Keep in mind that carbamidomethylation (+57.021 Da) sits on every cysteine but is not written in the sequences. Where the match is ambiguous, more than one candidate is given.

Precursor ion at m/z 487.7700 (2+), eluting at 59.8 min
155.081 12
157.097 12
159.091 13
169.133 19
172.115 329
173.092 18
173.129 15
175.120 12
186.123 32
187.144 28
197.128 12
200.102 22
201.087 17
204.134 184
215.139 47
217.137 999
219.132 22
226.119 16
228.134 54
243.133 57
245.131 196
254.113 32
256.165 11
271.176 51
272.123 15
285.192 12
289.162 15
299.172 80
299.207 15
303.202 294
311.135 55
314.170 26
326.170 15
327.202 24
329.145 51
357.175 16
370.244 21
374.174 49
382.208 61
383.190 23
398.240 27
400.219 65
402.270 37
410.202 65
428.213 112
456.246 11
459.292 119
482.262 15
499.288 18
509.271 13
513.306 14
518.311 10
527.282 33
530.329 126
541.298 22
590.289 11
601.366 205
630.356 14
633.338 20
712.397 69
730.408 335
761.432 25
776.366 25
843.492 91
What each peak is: 204.134 [y2 +GK], 303.202 [y3 +V], 402.270 [y4 +V], 459.292 [y5 +G], 530.329 [y6 +A], 601.366 [y7 +A], 730.408 [y8 +E], 843.492 [y9 +L], 245.131 [b2 +ML], 374.174 [b3 +E], 186.123 [y2-H2O], 285.192 [y3-H2O], 513.306 [y6-NH3], 712.397 [y8-H2O], 217.137 [a2], 157.097 [int GV], 173.092 [int EA-CO], 200.102 [int AAG], 201.087 [int EA], 215.139 [int LE-CO], 228.134 [int AGV], 243.133 [int LE], 254.113 [int EAA-H2O], 256.165 [int GVV], 272.123 [int EAA], 299.172 [int AAGV], 314.170 [int LEA], 327.202 [int AGVV], 329.145 [int EAAG]
Top hit: MLEAAGVVGK
Probability correct: 0.99
Competing matches: none found
Formula: C42H75N11O13S
Monoisotopic mass: 973.5267 Da
Precursor mass error: -1.2 ppm
Backbone bonds with an ion: 8 of 9
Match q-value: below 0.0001
Protein: Small ribosomal subunit protein bS16 (rpsP, Q5LNF2)
Protein positions: 76-85
Species: Ruegeria pomeroyi
Residues whose order the peaks leave open: G9-K10

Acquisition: Species listed for the study: Alteromonas macleodii and Ruegeria pomeroyi DSS-3. Two copiotrophic marine bacteria, Ruegeria pomeroyi DSS-3 and Alteromonas macleodii MIT1002, were grown in batch culture on glucose, acetate, or both at equal carbon equivalents. Growth, uptake, respiration and gene and protein expression were followed through the growth cycle to understand determinants of bacterial growth and carbon use efficiency. Proteomes of biological triplicates were measured by label-free LC-MS/MS. Recorded for this sample: strain: DSS-3; material: cells; medium: acetate. The proteins were cleaved with trypsin. Note that the instrument was Orbitrap Fusion.